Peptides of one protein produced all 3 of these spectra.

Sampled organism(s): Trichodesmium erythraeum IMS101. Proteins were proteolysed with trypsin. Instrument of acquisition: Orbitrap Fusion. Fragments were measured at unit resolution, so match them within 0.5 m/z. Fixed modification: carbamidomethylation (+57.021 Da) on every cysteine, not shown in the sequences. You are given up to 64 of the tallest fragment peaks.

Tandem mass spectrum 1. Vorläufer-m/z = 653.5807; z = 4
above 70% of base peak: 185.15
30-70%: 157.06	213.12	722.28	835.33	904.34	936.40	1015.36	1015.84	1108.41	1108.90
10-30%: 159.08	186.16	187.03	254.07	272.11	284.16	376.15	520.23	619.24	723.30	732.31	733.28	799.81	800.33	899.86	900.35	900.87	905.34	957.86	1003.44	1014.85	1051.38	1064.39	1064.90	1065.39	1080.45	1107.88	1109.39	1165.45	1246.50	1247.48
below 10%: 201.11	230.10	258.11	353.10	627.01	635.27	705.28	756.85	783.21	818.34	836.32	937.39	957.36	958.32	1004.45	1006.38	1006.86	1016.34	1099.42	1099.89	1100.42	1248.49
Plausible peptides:
1) VIALSVDDAESHKGWVGDINETQK: 99%
Fragment ions:
a2 185.15
y20^2 1108.41
y8 904.34
y18^2 1015.36
b2 213.12
y11 1246.50
imm W 159.08
y11 13C 1247.48
y6 732.31
y8 13C 905.34
y5 619.24
b3 284.16
y9 1003.44
y19^2 1064.90
y16^2 900.35
y3 376.15
y14^2 799.81
y6 13C 733.28
y17^2 957.86
y2-17 258.11
y13^2 756.85
y9 13C 1004.45
y18-17^2 1006.86

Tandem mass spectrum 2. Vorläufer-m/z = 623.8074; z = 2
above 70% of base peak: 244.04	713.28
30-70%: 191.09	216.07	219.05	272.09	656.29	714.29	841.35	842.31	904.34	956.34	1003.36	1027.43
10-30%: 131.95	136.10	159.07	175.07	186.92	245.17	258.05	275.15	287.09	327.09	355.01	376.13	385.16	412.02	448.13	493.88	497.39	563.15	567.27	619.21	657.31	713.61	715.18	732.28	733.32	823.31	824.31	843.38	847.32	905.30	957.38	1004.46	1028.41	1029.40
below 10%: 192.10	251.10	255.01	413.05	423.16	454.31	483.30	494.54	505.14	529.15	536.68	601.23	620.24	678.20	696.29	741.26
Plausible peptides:
1) GWVGDINETQK: 99%
Fragment ions:
b2 244.04
y8 904.34
a2 216.07
y9 1003.36
y6 732.28
y8 13C 905.30
y3 376.13
y5 619.21
y2 275.15
y6 13C 733.32
y9 13C 1004.46
y7 847.32
y2-17 258.05
imm W 159.07
y4 505.14
y5-18 601.23
y5 13C 620.24

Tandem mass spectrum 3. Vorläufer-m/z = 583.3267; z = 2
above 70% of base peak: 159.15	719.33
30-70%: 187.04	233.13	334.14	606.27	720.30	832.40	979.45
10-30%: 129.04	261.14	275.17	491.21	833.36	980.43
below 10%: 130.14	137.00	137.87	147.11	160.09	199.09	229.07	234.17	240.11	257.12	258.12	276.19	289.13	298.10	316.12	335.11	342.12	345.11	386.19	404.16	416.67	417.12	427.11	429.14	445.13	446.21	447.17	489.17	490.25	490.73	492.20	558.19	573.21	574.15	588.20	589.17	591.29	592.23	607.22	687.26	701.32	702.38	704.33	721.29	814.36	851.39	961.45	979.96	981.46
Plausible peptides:
1) SVFIIDSEKK: 99%
Fragment ions:
y6 719.33
a2 159.15
y8 979.45
y7 832.40
y5 606.27
b2 187.04
y6 13C 720.30
b3 334.14
y4 491.21
y2 275.17
y7 13C 833.36
y1-18 129.04
y5 13C 607.22
y8^2 490.25
b4 447.17
y6-18 701.32
y1 147.11
y4 13C 492.20
b3-18 316.12
y8-18 961.45
y3 404.16
y2-17 258.12
y2-18 257.12
y3-18 386.19
y5-17 589.17
y5-18 588.20
b4-18 429.14
y7-18 814.36
y7^2 416.67

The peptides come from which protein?
1-Cys peroxiredoxin (Tery_5038, Q10UX6).

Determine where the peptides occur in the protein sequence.
VIALSVDDAESHKGWVGDINETQK (66-89), GWVGDINETQK (79-89), SVFIIDSEKK (123-132).

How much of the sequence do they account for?
Residues covered: 34; residues in the protein: 212; coverage: 16%.